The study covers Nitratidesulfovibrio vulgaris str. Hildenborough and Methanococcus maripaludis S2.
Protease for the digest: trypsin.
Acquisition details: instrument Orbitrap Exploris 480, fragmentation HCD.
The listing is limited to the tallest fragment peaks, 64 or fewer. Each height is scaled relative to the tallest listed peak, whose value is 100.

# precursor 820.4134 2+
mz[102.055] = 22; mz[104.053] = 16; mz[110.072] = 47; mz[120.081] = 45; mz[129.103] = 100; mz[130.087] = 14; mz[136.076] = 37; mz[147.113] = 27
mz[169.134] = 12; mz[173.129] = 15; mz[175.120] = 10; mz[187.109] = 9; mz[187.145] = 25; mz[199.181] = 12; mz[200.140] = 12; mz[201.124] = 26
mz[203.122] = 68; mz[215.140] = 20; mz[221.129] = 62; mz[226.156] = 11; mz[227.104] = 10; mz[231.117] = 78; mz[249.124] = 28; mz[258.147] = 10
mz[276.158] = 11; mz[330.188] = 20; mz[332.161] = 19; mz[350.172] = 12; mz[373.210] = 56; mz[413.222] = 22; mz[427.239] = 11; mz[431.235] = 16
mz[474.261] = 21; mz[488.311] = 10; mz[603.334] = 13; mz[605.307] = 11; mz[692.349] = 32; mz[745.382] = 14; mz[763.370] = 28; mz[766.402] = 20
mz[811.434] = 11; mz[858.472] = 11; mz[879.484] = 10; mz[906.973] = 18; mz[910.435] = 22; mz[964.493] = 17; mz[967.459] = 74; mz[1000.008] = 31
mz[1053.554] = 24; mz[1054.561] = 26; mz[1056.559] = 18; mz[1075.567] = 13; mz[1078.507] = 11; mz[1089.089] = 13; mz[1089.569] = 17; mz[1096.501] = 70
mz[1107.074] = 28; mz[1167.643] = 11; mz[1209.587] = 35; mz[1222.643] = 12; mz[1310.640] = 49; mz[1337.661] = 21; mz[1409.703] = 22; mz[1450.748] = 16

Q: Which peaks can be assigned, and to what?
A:
* 147.113 = y1 +K
* 276.158 = y2 +E
* 373.210 = y3 +P
* 474.261 = y4 +T
* 605.307 = y5 +M
* 763.370 = y7 +AS
* 910.435 = y8 +F
* 967.459 = y9 +G
* 1096.501 = y10 +E
* 1209.587 = y11 +L
* 1310.640 = y12 +T
* 1409.703 = y13 +V
* 231.117 = b2 +MV
* 330.188 = b3 +V
* 431.235 = b4 +T
* 129.103 = y1-H2O
* 130.087 = y1-NH3
* 258.147 = y2-H2O
* 413.222 = b4-H2O
* 203.122 = a2
* 173.129 = int VT-CO
* 187.145 = int TL-CO
* 201.124 = int VT
* 215.140 = int TL
* 227.104 = int PE
* 102.055 = immonium E
* 104.053 = immonium M
* 120.081 = immonium F

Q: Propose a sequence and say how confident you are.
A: MVVTLEGFASMTPEK
Probability correct: 99%
Further peaks fit a co-eluting peptide: TFTIADYAKLDFDEDSGKIALK, charge 3, m/z 821.09; its peaks: b2 249.124, b3 350.172, y10 1075.567, y11 1222.643, y12 1337.661, y13 1450.748